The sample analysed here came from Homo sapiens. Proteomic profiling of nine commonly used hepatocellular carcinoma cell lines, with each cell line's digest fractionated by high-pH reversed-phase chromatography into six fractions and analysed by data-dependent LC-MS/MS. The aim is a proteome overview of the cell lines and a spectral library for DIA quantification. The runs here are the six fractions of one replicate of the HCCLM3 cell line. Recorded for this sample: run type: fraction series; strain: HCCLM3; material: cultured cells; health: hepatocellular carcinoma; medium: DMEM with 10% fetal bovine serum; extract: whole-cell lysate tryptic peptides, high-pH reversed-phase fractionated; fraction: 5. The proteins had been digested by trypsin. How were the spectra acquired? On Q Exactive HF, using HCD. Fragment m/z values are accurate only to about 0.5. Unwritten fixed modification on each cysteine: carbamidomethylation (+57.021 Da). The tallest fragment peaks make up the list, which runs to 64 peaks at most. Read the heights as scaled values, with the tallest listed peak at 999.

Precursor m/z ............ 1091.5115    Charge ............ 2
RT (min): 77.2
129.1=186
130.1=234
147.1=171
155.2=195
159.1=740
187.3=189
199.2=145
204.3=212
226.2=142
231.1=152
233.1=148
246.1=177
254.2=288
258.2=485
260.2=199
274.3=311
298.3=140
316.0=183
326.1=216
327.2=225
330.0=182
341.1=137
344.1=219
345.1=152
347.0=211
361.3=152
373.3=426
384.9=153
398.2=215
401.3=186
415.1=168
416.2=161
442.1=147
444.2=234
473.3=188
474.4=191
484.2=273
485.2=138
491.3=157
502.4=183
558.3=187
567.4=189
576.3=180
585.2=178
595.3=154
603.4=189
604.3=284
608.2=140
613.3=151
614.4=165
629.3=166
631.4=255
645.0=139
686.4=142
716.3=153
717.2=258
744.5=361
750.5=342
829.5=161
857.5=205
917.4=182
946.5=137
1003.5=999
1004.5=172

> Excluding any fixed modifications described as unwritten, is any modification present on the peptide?
No reportable modification.

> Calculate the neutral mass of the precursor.
First m/z − 1.00728, then × 2: 2181.008 Da.

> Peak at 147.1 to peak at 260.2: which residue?
That is a gap of 113.1, so it matches leucine or isoleucine (L/I) (residue mass 113.1).

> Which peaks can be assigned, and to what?
  147.1 y1
  260.2 y2
  373.3 y3
  502.4 y4
  750.5 y6
  1003.5 y9
  258.2 b3
  444.2 b4
  604.3 b5
  717.2 b6
  130.1 y1-17
  129.1 b2 or y1-18
  603.4 y5 or y11^2
  159.1 imm. W
  1004.5 y9 M+1

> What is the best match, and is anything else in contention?
AGEWCLMESDPGVFTELIK
Certainty: high, 99%

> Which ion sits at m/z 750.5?
Peak at m/z 750.5, assigned y6: the last 6 residues (FTELIK), charge 1+.